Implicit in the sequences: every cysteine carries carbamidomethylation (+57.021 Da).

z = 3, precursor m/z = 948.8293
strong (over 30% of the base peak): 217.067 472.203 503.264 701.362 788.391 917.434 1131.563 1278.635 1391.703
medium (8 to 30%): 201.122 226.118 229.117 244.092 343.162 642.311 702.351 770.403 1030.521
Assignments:
- 503.264: y4
- 701.362: y6 +PT
- 788.391: y7 +S
- 917.434: y8 +E
- 1030.521: y9 +L
- 1131.563: y10 +T
- 1278.635: y11 +F
- 1391.703: y12 +I
- 229.117: b2 +DL
- 343.162: b3 +N
- 472.203: b4 +E
- 642.311: b6 +LG
- 201.122: a2
- 226.118: PQ internal
- 244.092: NE internal
Proposed sequence: DLNELGVKADGNKVIFTLESPTPQMK
ID confidence: strong
Mods: none
Calculated monoisotopic mass: 2843.4739 Da
Precursor mass error: -2.7 ppm
Source protein: Peptide ABC transporter substrate-binding protein (IGS65_006550, A0AAX1K1D8)
Measured neutral mass: 2843.466 Da
Order not shown by the fragments: D1-L2, L5-G6, V7-V14, P21-T22, P23-K26

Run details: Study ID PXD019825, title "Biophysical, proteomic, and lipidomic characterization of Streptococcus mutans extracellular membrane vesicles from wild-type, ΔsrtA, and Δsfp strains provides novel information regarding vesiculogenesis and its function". Organism of origin: Streptococcus mutans serotype C. Sample conditions: material: cytoplasmic membrane; medium: Terleckyj defined medium; genotype: srtA deletion. The protease here was trypsin. MS/MS acquired on Q Exactive HF.